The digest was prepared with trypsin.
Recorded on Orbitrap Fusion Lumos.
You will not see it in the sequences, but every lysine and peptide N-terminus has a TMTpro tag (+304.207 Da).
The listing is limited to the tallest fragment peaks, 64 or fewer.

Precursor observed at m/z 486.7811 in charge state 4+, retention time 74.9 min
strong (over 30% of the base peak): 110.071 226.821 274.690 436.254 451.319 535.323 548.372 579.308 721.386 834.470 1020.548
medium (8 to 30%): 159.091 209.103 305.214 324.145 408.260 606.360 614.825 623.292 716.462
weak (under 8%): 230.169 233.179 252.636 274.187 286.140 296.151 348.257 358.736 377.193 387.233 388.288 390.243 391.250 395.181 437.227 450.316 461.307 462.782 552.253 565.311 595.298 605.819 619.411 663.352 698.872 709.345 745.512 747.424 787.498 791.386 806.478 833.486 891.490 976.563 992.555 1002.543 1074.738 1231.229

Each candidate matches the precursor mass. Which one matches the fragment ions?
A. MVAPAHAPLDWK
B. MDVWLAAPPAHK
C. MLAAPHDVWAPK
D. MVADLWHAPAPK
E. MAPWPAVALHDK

D, sequence MVADLWHAPAPK.

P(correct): 0.99
Annotation: 451.319 y_1, 548.372 y_2, 274.690 y_2++, 619.411 y_3, 716.462 y_4, 358.736 y_4++, 787.498 y_5, 462.782 y_6++, 436.254 b_1, 535.323 b_2, 606.360 b_3, 721.386 b_4, 834.470 b_5, 1020.548 b_6, 579.308 b_7++, 614.825 b_8++, 663.352 b_9++, 698.872 b_10++, 1002.543 b_6-H2O, 605.819 b_8-H2O++, 408.260 a_1, 806.478 a_5, 992.555 a_6, 209.103 HA internal, 286.140 VAD internal, 296.151 WH-CO internal, 324.145 WH internal, 377.193 HAPA internal, 395.181 WHA internal, 437.227 LWH internal, 552.253 DLWH internal, 110.071 immonium H, 159.091 immonium W, 305.214 intact tag